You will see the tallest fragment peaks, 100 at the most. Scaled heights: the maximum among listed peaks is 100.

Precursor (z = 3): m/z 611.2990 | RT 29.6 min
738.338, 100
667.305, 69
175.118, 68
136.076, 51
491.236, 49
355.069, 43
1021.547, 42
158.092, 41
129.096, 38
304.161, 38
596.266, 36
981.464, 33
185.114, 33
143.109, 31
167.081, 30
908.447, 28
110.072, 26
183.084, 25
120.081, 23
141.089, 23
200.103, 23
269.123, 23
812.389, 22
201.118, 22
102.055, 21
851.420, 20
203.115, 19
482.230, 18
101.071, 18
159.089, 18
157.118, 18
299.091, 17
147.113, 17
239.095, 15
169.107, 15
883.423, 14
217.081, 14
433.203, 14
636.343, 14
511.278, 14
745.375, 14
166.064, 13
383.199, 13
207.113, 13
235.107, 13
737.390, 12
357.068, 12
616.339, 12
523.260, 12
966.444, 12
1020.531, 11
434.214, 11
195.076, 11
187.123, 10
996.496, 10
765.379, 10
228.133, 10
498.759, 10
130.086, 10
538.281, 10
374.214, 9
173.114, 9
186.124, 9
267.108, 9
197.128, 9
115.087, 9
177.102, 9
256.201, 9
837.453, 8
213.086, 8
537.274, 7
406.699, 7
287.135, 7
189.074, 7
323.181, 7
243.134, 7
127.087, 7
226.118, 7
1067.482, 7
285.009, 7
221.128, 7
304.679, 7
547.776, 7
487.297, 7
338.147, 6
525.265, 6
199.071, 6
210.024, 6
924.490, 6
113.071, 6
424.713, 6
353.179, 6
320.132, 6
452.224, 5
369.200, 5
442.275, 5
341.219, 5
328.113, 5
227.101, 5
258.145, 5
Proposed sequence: (+57.02)-KHEAIETDIAAYEER [0.75] / K(+57.02)HEAIETDIAAYEER [0.10] / KH(+57.02)EAIETDIAAYEER [0.05]
The fragments leave the site open.
Observed mass: 1830.875 Da
Peak annotations (best match): 102.055 (immonium E); 110.072 (immonium H); 136.076 (immonium Y); 158.092 (y1-NH3); 175.118 (y1); 186.124 (b1); 199.071 (int TD-H2O); 207.113 (int AY-CO); 217.081 (int TD); 235.107 (int AY); 243.134 (int IE); 267.108 (int HE); 287.135 (y2-NH3); 304.161 (y2); 320.132 (int HEA-H2O); 323.181 (b2); 338.147 (int HEA); 383.199 (b6^2); 424.713 (b7-H2O^2); 433.203 (y3); 434.214 (b3-H2O); 452.224 (b3); 482.230 (b8-H2O^2); 491.236 (b8^2); 523.260 (b4); 547.776 (b9^2); 596.266 (y4); 636.343 (b5); 667.305 (y5); 737.390 (a6); 738.338 (y6); 765.379 (b6); 851.420 (y7); 966.444 (y8); 981.464 (b8); 1067.482 (y9)

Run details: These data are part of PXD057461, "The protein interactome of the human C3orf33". Taxon: Homo sapiens. Sample conditions: strain: U2OS; material: cells; genotype: stable expression of 3xFlag-tagged C3orf33; treatment: anti-Flag affinity purification; medium: DMEM high glucose with 10% FBS; extract: anti-Flag bead eluate (3xFlag peptide competition). Digested with trypsin. Acquired on Q Exactive.